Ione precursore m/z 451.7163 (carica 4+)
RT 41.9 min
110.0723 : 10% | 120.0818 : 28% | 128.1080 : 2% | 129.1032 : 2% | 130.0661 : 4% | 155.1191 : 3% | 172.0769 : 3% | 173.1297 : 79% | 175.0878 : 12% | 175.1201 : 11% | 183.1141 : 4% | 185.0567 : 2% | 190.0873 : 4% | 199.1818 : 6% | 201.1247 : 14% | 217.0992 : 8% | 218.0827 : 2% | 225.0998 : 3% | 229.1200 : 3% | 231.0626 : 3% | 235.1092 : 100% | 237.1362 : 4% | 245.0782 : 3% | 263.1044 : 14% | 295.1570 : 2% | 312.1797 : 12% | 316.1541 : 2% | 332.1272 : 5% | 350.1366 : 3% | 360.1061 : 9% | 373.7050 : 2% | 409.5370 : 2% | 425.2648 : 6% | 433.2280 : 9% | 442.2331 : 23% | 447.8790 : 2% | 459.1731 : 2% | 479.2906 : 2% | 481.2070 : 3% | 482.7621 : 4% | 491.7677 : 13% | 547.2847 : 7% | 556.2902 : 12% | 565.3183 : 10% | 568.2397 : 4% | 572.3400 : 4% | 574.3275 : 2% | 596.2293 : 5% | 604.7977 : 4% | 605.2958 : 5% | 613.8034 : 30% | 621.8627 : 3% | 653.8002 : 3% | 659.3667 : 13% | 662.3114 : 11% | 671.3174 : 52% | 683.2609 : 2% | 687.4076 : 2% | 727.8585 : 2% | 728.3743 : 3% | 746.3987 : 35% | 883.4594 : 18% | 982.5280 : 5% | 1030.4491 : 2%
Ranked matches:
#1 DFSLDN(deam)EVHSSFIHR (0.99)
Modified residues: deamidation on N6; Chemical formula: C79H114N22O27; Monoisotopic mass: 1802.8224 Da; Mass error: +7.6 ppm; Explained intensity: 87%; Bond coverage: 13 of 14; Protein match: Bone morphogenetic protein 7 (BMP7, P18075); Position in protein: 30-44; Measured neutral mass: 1802.836 Da; Residues the ladder does not order: D1-F2
Matched peaks:
175.1201	y1
312.1797	y2
425.2648	y3
572.3400	y4
659.3667	y5
746.3987	y6
373.7050	y6^2
883.4594	y7
442.2331	y7^2
295.1570	y7^3
982.5280	y8
491.7677	y8^2
556.2902	y9^2
613.8034	y10^2
409.5370	y10^3
671.3174	y11^2
447.8790	y11^3
727.8585	y12^2
263.1044	b2
350.1366	b3
433.2280	y7-H2O^2
482.7621	y8-H2O^2
547.2847	y9-H2O^2
604.7977	y10-H2O^2
605.2958	y10-NH3^2
662.3114	y11-H2O^2
332.1272	b3-H2O
235.1092	a2
173.1297	internal SL-CO
183.1141	internal SL-H2O
201.1247	internal SL
225.0998	internal HS
229.1200	internal LD
231.0626	internal DN(deam)
237.1362	internal VH
245.0782	internal N(deam)E
316.1541	internal SLD
360.1061	internal DN(deam)E
459.1731	internal DN(deam)EV
481.2070	internal N(deam)EVH
110.0723	H immonium
120.0818	F immonium

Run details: organism=Homo sapiens. Fragmentation technique: HCD.